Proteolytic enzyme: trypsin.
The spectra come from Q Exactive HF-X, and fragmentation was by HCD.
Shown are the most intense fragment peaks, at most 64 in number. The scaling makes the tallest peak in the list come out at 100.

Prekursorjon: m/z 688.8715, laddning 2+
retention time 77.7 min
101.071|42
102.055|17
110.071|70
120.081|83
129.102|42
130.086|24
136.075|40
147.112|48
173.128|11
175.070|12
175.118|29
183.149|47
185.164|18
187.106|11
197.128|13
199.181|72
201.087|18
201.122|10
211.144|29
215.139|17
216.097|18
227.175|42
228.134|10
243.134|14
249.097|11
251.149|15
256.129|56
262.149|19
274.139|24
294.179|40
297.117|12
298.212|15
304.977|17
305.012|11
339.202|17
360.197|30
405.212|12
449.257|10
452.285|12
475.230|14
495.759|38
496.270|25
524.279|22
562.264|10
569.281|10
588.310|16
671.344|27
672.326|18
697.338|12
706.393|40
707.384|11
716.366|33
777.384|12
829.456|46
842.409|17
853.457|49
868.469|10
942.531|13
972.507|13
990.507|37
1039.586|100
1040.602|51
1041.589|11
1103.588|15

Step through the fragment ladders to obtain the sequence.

Converting the precursor at m/z 688.8715 (2+) to neutral mass gives 1375.728 Da.

Series: y; read from: C-terminus; start: water plus a proton (19.018):
y1 147.112: +128.094 = K
y2 294.179: +147.067 = F
y ion 706.393: +412.214 = an unresolved gap
y ion 853.457: +147.064 = F
y ion 990.507: +137.050 = H
y ion 1103.588: +113.081 = L/I
The gap from the last y ion to the whole peptide (MH+) is 273.15, which corresponds to an unresolved gap

b ions, from the N-terminus, starting at a proton (1.007):
b2 175.070: +174.063 = a gap consistent with S + S
b3 274.139: +99.069 = V
b5 524.279: +250.140 = a gap that fits H + L/I (order open)
b6 671.344: +147.065 = F
b8 842.409: +171.065 = a gap that fits G + N (order open)

The complement of y 294.179 lies 241.15 from b 842.409: a gap that fits L/I + Q (order open)

Putting the steps together: {174.063}VLHF{171.065}{241.15}FK. This is not a full sequence. L = Leu or Ile.

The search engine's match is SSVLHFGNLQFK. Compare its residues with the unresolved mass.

SS weighs 174.064, for the gap of 174.063.
GN weighs 171.064, for the gap of 171.065.
LQ weighs 241.143, for the gap of 241.15.
The peptide's calculated mass is 1375.725 Da.

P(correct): 0.99
Explained peaks:
| m/z | ion |
|---|---|
| 147.112 | y1 |
| 294.179 | y2 |
| 706.393 | y6 |
| 853.457 | y7 |
| 990.507 | y8 |
| 495.759 | y8++ |
| 1103.588 | y9 |
| 175.070 | b2 |
| 274.139 | b3 |
| 524.279 | b5 |
| 671.344 | b6 |
| 842.409 | b8 |
| 129.102 | y1-H2O |
| 130.086 | y1-NH3 |
| 405.212 | y3-NH3 |
| 256.129 | b3-H2O |
| 101.071 | immonium Q |
| 110.071 | immonium H |
| 120.081 | immonium F |